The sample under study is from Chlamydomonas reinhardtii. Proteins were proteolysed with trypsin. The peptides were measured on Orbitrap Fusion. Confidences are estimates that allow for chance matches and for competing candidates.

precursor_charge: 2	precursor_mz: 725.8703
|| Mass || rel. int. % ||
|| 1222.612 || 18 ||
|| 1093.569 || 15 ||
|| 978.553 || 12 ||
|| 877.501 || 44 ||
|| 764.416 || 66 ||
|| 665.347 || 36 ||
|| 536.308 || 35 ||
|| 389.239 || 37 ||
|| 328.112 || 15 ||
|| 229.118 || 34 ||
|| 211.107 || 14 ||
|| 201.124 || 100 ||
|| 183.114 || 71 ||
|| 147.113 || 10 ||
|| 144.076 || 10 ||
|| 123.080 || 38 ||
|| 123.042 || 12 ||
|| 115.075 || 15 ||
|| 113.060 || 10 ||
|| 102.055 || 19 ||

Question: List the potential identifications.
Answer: EVEDTLVEFLEK - 99%

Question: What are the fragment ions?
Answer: y1 (147.113); y3 (389.239); y4 (536.308); y5 (665.347); y6 (764.416); y7 (877.501); y8 (978.553); y9 (1093.569); y10 (1222.612); b2 (229.118); b2-H2O (211.107); a1 (102.055); a2 (201.124)

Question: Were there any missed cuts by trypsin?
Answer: None.

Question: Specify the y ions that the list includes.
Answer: y1, y3, y4, y5, y6, y7, y8, y9 and y10.

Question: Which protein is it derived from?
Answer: Uncharacterized protein (CHLRE_03g145507v5, A8J311), residues 97 to 108.